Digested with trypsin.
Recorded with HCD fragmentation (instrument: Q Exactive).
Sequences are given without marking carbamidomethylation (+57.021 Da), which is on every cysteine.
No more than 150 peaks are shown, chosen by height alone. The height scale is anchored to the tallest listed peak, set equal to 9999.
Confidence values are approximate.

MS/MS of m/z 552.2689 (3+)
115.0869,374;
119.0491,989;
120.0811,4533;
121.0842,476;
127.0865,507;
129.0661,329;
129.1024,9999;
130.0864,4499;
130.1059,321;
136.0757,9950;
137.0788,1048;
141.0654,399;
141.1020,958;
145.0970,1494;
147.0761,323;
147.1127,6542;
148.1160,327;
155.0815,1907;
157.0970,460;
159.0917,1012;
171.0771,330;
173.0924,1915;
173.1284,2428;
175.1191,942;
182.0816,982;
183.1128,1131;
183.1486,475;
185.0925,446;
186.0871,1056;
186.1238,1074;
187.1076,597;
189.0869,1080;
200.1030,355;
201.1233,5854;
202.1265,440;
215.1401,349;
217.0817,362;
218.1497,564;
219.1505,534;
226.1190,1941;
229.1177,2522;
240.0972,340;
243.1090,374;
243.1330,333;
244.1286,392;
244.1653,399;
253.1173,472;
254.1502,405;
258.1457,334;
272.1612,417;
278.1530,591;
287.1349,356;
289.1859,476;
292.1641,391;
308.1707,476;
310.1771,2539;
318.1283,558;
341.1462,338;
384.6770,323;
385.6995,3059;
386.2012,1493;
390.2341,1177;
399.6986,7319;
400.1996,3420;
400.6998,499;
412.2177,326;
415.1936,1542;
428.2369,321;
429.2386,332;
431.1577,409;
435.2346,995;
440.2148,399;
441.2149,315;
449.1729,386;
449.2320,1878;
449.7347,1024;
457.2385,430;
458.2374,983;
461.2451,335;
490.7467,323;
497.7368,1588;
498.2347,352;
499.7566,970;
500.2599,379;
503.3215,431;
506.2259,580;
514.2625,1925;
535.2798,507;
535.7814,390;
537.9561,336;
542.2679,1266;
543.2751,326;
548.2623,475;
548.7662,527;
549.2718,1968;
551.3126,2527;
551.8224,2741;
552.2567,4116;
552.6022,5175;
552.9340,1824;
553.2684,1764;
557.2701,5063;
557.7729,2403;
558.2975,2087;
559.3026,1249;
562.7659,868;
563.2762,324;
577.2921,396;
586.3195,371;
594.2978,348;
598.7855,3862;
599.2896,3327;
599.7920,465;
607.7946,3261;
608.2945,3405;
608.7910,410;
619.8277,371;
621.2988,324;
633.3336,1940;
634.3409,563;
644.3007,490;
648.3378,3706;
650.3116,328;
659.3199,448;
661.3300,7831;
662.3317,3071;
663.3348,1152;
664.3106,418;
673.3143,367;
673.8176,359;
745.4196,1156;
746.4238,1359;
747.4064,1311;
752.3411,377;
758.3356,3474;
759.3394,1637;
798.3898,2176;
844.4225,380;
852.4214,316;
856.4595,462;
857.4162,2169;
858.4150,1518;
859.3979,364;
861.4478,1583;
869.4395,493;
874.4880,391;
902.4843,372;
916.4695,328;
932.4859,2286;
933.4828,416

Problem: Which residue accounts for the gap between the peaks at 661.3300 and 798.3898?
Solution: The residue mass of histidine (H) is 137.0589, which matches the gap of 137.0598.

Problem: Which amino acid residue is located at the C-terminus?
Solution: Lysine, written K.

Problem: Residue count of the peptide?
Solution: The peptide is 13 residues long.

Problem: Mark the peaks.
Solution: y1 = 147.1127; y2 = 310.1771; y4 = 542.2679; y6 = 758.3356; y7 = 857.4162; y8²⁺ = 497.7368; b3 = 415.1936; b4 = 514.2625; b5 = 661.3300; b6 = 798.3898; b6²⁺ = 399.6986; b7²⁺ = 449.2320; b8²⁺ = 499.7566; b9²⁺ = 557.2701; b10²⁺ = 607.7946; b11²⁺ = 673.3143; y1-H2O = 129.1024; y1-NH3 = 130.0864; y2-H2O = 292.1641; y2-NH3²⁺ = 147.0761; b5-NH3 = 644.3007; b8-H2O²⁺ = 490.7467; b9-H2O²⁺ = 548.2623; b10-H2O²⁺ = 598.7855; b11-H2O²⁺ = 664.3106; a5 = 633.3336; internal VT-CO = 173.1284; internal VT-H2O = 183.1128; internal TD-CO = 189.0869; internal VT = 201.1233; internal TD = 217.0817; internal EV = 229.1177; internal TDT = 318.1283; internal TDTM = 449.1729; Imm-F = 120.0811; Imm-Y = 136.0757; Imm-F M+1 = 121.0842; y1-H2O M+1 = 130.1059; Imm-Y M+1 = 137.0788; y1 M+1 = 148.1160; internal VT M+1 = 202.1265; b6²⁺ M+1 = 400.1996; b6²⁺ M+2 = 400.6998; b7²⁺ M+1 = 449.7347; y8²⁺ M+1 = 498.2347; b8²⁺ M+1 = 500.2599; y4 M+1 = 543.2751; b9-H2O²⁺ M+1 = 548.7662; b9²⁺ M+1 = 557.7729; b10-H2O²⁺ M+1 = 599.2896; b10-H2O²⁺ M+2 = 599.7920; b10²⁺ M+1 = 608.2945; b10²⁺ M+2 = 608.7910; a5 M+1 = 634.3409; b5 M+1 = 662.3317; b5 M+2 = 663.3348; b11²⁺ M+1 = 673.8176; y6 M+1 = 759.3394; y7 M+1 = 858.4150

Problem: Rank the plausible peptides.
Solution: {"REEVFHVTDTMYK": "almost certain, 99%"}

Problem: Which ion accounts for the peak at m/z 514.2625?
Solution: The peak at m/z 514.2625 comes from b4, that is, the first 4 residues (REEV), charge 1+.

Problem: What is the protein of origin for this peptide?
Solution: Tight junction protein ZO-1 (NEMVEDRAFT_v1g242549, A7S398), residues 146 to 158.

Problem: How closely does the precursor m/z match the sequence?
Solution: Theory gives m/z 552.2680; the error is then +1.7 ppm.

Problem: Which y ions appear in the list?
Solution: y1, y2, y4, y6, y7 and y8.